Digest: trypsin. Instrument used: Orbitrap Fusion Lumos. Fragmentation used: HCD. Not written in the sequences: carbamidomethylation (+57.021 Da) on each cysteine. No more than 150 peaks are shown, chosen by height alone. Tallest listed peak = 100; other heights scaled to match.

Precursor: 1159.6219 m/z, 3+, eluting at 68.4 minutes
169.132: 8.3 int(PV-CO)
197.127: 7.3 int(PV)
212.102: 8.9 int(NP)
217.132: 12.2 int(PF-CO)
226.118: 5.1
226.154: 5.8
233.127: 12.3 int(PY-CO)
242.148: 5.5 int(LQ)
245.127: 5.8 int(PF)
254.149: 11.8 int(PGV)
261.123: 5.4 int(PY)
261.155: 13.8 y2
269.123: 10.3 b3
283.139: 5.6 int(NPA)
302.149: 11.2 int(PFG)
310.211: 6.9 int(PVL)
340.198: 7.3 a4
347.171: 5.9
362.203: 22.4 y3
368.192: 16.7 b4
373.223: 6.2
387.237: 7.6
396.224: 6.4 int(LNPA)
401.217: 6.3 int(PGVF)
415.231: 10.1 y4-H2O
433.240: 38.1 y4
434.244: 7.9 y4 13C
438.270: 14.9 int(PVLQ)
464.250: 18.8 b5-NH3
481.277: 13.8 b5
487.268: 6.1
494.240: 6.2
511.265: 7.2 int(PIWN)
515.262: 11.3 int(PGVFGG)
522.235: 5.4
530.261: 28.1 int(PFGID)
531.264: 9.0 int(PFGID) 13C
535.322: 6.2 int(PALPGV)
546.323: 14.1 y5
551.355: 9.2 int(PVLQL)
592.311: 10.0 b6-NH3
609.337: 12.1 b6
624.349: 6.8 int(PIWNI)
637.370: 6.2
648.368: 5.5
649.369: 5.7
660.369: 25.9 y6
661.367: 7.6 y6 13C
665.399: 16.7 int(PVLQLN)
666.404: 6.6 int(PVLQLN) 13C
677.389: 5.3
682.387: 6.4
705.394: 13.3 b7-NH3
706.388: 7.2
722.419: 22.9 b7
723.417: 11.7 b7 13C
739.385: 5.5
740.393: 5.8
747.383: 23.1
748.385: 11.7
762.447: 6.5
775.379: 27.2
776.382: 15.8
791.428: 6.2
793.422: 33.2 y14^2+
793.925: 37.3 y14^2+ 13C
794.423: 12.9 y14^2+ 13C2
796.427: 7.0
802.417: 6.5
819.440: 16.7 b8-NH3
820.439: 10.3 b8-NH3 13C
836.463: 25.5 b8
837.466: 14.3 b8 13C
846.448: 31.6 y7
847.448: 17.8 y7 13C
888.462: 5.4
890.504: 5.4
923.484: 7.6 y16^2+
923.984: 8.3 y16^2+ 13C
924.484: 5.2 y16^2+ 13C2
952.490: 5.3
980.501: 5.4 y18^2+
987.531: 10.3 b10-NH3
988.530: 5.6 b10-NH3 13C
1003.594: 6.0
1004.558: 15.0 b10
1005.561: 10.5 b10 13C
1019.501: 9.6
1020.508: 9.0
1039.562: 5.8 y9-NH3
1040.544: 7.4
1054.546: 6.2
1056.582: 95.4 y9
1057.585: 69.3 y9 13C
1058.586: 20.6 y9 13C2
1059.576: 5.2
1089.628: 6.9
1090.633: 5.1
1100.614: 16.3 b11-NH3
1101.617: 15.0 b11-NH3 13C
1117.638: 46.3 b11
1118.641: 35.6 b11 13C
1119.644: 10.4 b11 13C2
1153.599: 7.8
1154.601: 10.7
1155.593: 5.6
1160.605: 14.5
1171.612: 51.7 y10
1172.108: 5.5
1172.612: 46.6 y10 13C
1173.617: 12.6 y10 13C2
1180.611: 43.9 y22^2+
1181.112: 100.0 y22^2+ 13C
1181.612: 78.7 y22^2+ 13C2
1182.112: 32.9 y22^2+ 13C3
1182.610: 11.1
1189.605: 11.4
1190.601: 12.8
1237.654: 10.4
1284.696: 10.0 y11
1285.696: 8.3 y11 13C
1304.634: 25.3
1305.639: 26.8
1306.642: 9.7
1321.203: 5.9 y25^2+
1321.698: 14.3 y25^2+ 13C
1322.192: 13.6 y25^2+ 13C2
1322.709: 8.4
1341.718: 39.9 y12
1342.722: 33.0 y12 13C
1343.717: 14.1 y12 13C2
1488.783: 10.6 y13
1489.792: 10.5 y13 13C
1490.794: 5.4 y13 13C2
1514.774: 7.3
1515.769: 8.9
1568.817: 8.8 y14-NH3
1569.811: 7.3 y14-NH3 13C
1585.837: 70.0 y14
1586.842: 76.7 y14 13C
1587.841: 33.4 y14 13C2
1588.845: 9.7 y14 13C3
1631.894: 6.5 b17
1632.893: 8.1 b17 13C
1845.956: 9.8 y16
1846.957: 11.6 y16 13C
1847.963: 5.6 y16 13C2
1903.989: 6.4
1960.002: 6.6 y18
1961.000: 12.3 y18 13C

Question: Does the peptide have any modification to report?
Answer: None.

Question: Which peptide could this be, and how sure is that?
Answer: {"GNPVLQLNPALPGVFGGPYPFGIDPIWNIATNK": 0.99}

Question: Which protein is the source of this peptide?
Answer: V-type proton ATPase 116 kDa subunit a 1 (ATP6V0A1, Q93050), residues 496 to 528.